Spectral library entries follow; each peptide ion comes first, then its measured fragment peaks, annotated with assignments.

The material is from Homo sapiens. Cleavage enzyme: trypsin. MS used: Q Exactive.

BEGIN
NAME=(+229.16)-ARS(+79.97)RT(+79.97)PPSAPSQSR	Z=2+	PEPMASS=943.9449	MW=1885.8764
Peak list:
926.466|999 "y(9)",824.956|713
845.966|474,837.454|464
474.334|444,415.285|398
816.444|320,908.456|307 "y(9)-H2O"
457.307|267 "b(2)",833.961|252
854.972|246,414.302|237
765.467|221,175.119|208 "y(1)"
748.440|200,230.170|196 "intact tag"
766.449|182,815.949|178
783.475|178,526.330|160 "b(3)-H3PO4"
909.441|145 "y(9)-NH3",112.087|133 "imm R-NH3"
767.916|132,863.442|130 "b(5)-H3PO4"
301.207|129 "b(1)",828.450|128
1009.505|127 "y(10)-H3PO4",866.436|127
894.956|127 "parent-H3PO4²⁺",640.409|124
574.296|119 "y(5)",723.445|111
807.438|106,776.924|103
645.331|100 "y(6)",1200.574|91
658.420|90,1218.593|89
514.261|85,466.298|85
440.281|82 "b(2)-NH3",1192.601|82
313.150|81 "PSQ internal",556.285|78 "y(5)-H2O"
1217.598|76,273.212|75 "a(1)"
158.092|72 "y(1)-NH3",353.181|72 "PPSA internal"
829.420|70 "y(8)",557.268|70 "y(5)-NH3"
802.944|70,749.427|66
705.438|65,262.151|65 "y(2)"
1027.513|64,770.367|62
115.086|61,769.385|58
991.494|57,815.445|56
176.159|55,738.456|54
801.440|54,157.108|53 "y(1)-H2O"
END
Probability correct: 99%

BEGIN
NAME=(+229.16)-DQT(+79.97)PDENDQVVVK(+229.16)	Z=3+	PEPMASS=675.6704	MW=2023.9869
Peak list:
376.275|999 "y(1)",556.292|942 "b(3)-H3PO4"
230.170|796 "intact tag",475.343|791 "y(2)"
574.411|747 "y(3)",345.196|299 "b(1)"
473.255|282 "b(2)",768.370|208 "b(5)-H3PO4"
673.479|181 "y(4)",110.071|138
384.689|134,213.086|127 "PD internal"
175.119|107,560.356|107
188.159|106,866.351|106 "b(5)"
248.180|100,433.296|99
897.415|97 "b(6)-H3PO4",167.081|95
313.178|94,575.369|91
539.265|87,230.077|83 "ND internal"
244.092|80 "EN internal",488.255|80
227.102|76,786.381|75
176.159|74,563.746|71
505.318|71,171.149|71
267.097|71,120.080|69
256.139|69,434.260|67
304.665|67,563.301|65
574.303|65,445.261|64 "a(2)"
880.444|64,1126.482|63 "b(8)-H3PO4"
440.262|63,376.177|62
226.082|61 "EN-H2O internal",504.333|59
995.391|59 "b(6)",359.212|58
343.254|55,323.098|53
784.513|53 "y(5)-NH3",153.102|52
538.281|52,692.348|51
183.112|51,544.367|51
341.109|50,199.107|49
175.156|49,670.372|49
181.060|46,181.097|45
202.082|44 "ND-CO internal",356.144|44
END
Probability correct: 99%

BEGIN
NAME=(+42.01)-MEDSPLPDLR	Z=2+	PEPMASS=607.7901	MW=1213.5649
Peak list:
288.201|999 "y(2)",175.118|340 "y(1)"
710.415|267 "y(6)",146.062|252 "a(1)"
174.057|203 "b(1)",245.075|170 "ED internal"
183.148|149,483.251|147 "y(4)-NH3"
500.279|146 "y(4)",227.064|133 "ED-H2O internal"
213.085|132 "PD internal",271.174|115 "y(2)-NH3"
199.069|91,314.096|83
185.090|82 "SP internal",158.091|72 "y(1)-NH3"
797.443|72 "y(7)",326.168|62 "LPD internal"
112.086|60 "imm R-NH3",156.112|56
386.200|55 "y(3)-NH3",115.085|51
203.064|50 "DS internal",217.079|50 "ED-CO internal"
1041.516|47 "y(9)",181.059|46
296.085|46,201.122|40
227.137|38,402.855|37
116.069|36,117.125|36
157.095|36 "SP-CO internal",655.813|36
766.000|36,136.074|36
589.134|35,208.068|35
280.163|35,184.987|34
1023.482|34,294.142|34
268.092|34,335.211|32
1043.376|32,253.165|32
271.996|31,603.245|31
724.877|31,912.471|31 "y(8)"
110.070|30,343.195|30
262.312|30,230.169|29
111.826|28,265.488|27
580.850|27
END
Probability correct: 99%

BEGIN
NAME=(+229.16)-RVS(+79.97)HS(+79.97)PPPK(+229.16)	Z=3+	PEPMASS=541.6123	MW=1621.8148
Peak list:
473.327|999 "y(2)",570.380|753 "y(3)"
376.274|666 "y(1)",380.723|657
230.170|351 "intact tag",667.432|338 "y(4)"
277.683|323 "b(3)-H3PO4²⁺",110.071|274 "imm H"
554.360|260 "b(3)-H3PO4",332.215|253
389.728|250,346.213|245 "b(4)-H3PO4²⁺"
179.092|231,285.693|190 "y(3)²⁺"
406.739|173,386.271|172 "b(1)"
429.250|159,482.297|157
476.293|150,193.639|148 "b(1)²⁺"
372.210|143,537.333|134
760.438|134,344.248|122
229.176|113,358.212|96
369.243|92,341.221|90
334.219|88 "y(4)²⁺",429.712|87 "b(5)-H3PO4²⁺"
635.372|86,323.702|84
415.252|81,237.167|79 "y(2)²⁺"
358.730|79,375.731|78
337.207|76,485.337|73 "b(2)"
371.717|72,420.736|69
167.081|65,366.726|65
778.449|64,440.317|63
468.312|63 "b(2)-NH3",413.252|62
470.617|62,552.370|60 "y(3)-H2O"
502.364|60,207.087|58
415.746|57,264.133|57
463.257|56,457.344|56 "a(2)"
195.112|54 "PP internal",412.254|51
644.379|48,167.117|47 "PP-CO internal"
424.257|45,438.257|44
626.860|43,286.689|41
634.872|41,691.422|38 "b(4)-H3PO4"
END
Probability correct: 99%

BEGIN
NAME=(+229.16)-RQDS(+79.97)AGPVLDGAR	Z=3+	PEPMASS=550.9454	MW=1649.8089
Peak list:
303.177|999 "y(3)",230.170|784 "intact tag"
315.181|675 "b(3)²⁺",175.119|548 "y(1)"
376.275|524,349.692|445 "b(4)-H3PO4²⁺"
475.343|404,279.189|352
531.288|347 "y(5)",505.317|294
158.092|289 "y(1)-NH3",169.133|254 "PV-CO internal"
215.160|235,809.408|198
386.272|189 "b(1)",727.409|188 "y(7)"
193.639|187 "b(1)²⁺",462.247|186 "b(7)-H3PO4²⁺"
497.784|181,251.152|173
630.356|166 "y(6)",369.244|164
344.249|160,826.433|158 "b(6)-H3PO4"
518.283|154 "parent-H3PO4³⁺",371.213|152
418.203|144 "y(4)",784.428|144 "y(8)"
413.721|138 "b(6)-H3PO4²⁺",176.159|131
268.140|130,202.152|126
252.076|123,202.644|121
243.671|119,214.097|118
115.087|114,681.350|111
612.329|111 "b(3)-NH3",620.343|109
112.087|109 "imm R-NH3",924.489|107 "y(10)-H3PO4"
116.070|105,188.159|105
855.464|102 "y(9)",197.128|100 "PV internal"
359.214|100,404.281|99
511.781|99 "b(8)-H3PO4²⁺",362.699|95
385.211|95 "b(5)-H3PO4²⁺",629.354|91 "b(3)"
286.152|89 "y(3)-NH3",248.180|88
247.196|88,155.081|87 "GP internal"
422.727|87,266.181|86
603.400|84,497.303|84 "b(2)-NH3"
291.114|77,752.385|75
120.080|71,257.668|70 "b(2)²⁺"
END
Probability correct: 99%